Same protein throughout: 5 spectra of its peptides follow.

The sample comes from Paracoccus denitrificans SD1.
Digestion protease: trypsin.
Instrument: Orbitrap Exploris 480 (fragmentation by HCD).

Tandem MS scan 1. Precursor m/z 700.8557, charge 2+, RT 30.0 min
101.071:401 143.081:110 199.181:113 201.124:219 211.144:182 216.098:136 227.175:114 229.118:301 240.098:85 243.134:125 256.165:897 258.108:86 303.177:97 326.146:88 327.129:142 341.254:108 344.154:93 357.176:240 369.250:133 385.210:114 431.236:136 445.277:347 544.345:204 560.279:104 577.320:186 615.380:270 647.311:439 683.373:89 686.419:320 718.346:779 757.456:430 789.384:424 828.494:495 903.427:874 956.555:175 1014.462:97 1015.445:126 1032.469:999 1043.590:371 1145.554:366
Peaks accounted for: [(303.177, "y3 +GAR"), (431.236, "y4 +Q"), (560.279, "y5 +E"), (647.311, "y6 +S"), (718.346, "y7 +A"), (789.384, "y8 +A"), (903.427, "y9 +N"), (1032.469, "y10 +E"), (1145.554, "y11 +L"), (143.081, "b2 +AA"), (256.165, "b3 +L"), (369.250, "b4 +L"), (683.373, "b7 +ENA"), (1014.462, "y10-H2O"), (1015.445, "y10-NH3"), (341.254, "a4"), (199.181, "internal-LL-CO"), (227.175, "internal-LL"), (240.098, "internal-EQ-H2O"), (243.134, "internal-LE"), (258.108, "internal-EQ"), (344.154, "internal-NAAS"), (357.176, "internal-LEN"), (101.071, "imm. Q")]
Matches: {"AALLENAASEQGAR": "90%"}

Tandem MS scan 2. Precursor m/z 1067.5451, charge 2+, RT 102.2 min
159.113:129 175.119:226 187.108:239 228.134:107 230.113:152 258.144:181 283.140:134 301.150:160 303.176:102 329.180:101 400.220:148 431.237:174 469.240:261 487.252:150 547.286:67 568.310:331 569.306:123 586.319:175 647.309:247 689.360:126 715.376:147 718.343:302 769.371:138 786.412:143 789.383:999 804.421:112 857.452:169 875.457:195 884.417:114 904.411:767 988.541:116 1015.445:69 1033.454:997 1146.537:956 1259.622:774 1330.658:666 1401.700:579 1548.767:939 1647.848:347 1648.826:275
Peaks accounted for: [(175.119, "y1 +R"), (303.176, "y3 +GA"), (431.237, "y4 +Q"), (647.309, "y6 +SE"), (718.343, "y7 +A"), (789.383, "y8 +A"), (904.411, "y9 +N(+0.98)"), (1033.454, "y10 +E"), (1146.537, "y11 +L"), (1259.622, "y12 +L"), (1330.658, "y13 +A"), (1401.700, "y14 +A"), (1548.767, "y15 +F"), (1647.848, "y16 +V"), (187.108, "b2 +SV"), (258.144, "b3 +A"), (487.252, "b5 +TQ"), (586.319, "b6 +V"), (804.421, "b8 +FA"), (875.457, "b9 +A"), (988.541, "b10 +L"), (1015.445, "y10-H2O"), (469.240, "b5-H2O"), (568.310, "b6-H2O"), (715.376, "b7-H2O"), (786.412, "b8-H2O"), (857.452, "b9-H2O"), (159.113, "a2"), (228.134, "internal-QV"), (230.113, "internal-TQ"), (283.140, "internal-ATQ-H2O"), (301.150, "internal-ATQ"), (329.180, "internal-TQV"), (400.220, "internal-VATQ")]
Matches: {"SVATQVFAALLEN(+0.98)AASEQGAR": "99%"}

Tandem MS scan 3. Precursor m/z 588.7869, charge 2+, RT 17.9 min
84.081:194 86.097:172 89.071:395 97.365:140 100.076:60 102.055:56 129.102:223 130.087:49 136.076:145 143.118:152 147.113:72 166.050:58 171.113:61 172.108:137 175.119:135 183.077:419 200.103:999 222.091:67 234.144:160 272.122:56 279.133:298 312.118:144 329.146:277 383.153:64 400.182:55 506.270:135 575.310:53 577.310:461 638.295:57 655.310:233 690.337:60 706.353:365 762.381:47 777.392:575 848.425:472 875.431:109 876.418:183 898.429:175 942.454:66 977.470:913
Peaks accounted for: [(279.133, "y2 +PY"), (506.270, "y4 +AR"), (577.310, "y5 +A"), (706.353, "y6 +E"), (777.392, "y7 +A"), (848.425, "y8 +A"), (977.470, "y9 +E"), (200.103, "b2 +AQ"), (329.146, "b3 +E"), (400.182, "b4 +A"), (898.429, "b9"), (183.077, "b2-NH3"), (312.118, "b3-NH3"), (383.153, "b4-NH3"), (172.108, "a2"), (272.122, "internal-EAA"), (102.055, "imm. E"), (136.076, "imm. Y")]
Matches: {"AQEAAEAARPY": "99%"}

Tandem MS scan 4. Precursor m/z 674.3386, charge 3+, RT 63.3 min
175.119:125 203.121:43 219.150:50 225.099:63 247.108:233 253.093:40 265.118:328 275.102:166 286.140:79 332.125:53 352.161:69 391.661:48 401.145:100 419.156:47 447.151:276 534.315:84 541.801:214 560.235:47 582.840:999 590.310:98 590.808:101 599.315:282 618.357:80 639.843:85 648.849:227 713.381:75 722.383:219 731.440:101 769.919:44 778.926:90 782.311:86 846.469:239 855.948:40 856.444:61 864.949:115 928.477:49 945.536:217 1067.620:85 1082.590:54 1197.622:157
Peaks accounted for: [(175.119, "y1 +R"), (618.357, "y5"), (731.440, "y6 +L"), (846.469, "y7 +D"), (945.536, "y8 +V"), (1082.590, "y9 +H"), (541.801, "y9 2+"), (1197.622, "y10 +N(+0.98)"), (599.315, "y10 2+"), (648.849, "y11 2+ +V"), (722.383, "y12 2+ +F"), (778.926, "y13 2+ +L"), (864.949, "y15 2+ +GD"), (590.310, "y10-H2O 2+"), (639.843, "y11-H2O 2+"), (713.381, "y12-H2O 2+"), (769.919, "y13-H2O 2+"), (855.948, "y15-H2O 2+"), (856.444, "y15-NH3 2+"), (275.102, "b2-H2O"), (332.125, "b3-H2O"), (447.151, "b4-H2O"), (560.235, "b5-H2O"), (265.118, "a2"), (225.099, "internal-N(+0.98)H-CO"), (253.093, "internal-N(+0.98)H"), (286.140, "internal-GDL"), (352.161, "internal-VN(+0.98)H"), (590.808, "y10-H2O 2+ iso1")]
Matches: {"EYGDLFVN(+0.98)HVDLSEVKR": "99%"}

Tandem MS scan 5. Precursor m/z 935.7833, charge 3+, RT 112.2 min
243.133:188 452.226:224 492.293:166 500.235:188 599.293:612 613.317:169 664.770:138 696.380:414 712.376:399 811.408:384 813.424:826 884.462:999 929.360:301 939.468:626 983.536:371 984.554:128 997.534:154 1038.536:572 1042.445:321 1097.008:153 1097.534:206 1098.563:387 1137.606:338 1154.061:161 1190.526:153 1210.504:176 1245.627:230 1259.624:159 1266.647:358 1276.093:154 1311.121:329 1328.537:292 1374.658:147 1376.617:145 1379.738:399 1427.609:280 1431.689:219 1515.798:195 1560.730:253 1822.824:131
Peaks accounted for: [(452.226, "y3 +YNR"), (599.293, "y4 +F"), (712.376, "y5 +L"), (813.424, "y6 +T"), (884.462, "y7 +A"), (983.536, "y8 +V"), (1098.563, "y9 +D"), (1245.627, "y10 +F"), (1097.008, "y18 2+"), (1311.121, "y22 2+"), (500.235, "b5"), (613.317, "b6 +I"), (997.534, "b9 +LDR"), (1259.624, "b11 +FD"), (1374.658, "b12 +N(+0.98)"), (1431.689, "b13 +G"), (1560.730, "b14 +E"), (1822.824, "b16 +FD"), (243.133, "internal-EI")]
Matches: {"AIADEILDRFDN(+0.98)GEFDVATLFYNR": "95%"}

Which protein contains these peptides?
ATP synthase gamma chain (atpG, A1B8N9).

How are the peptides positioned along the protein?
AQEAAEAARPY (35-45), EYGDLFVNHVDLSEVKR (132-148), AIADEILDRFDNGEFDVATLFYNR (156-179), SVATQVFAALLENAASEQGAR (226-246), AALLENAASEQGAR (233-246).

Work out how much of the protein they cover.
Coverage: 73 of 290 residues, 25%.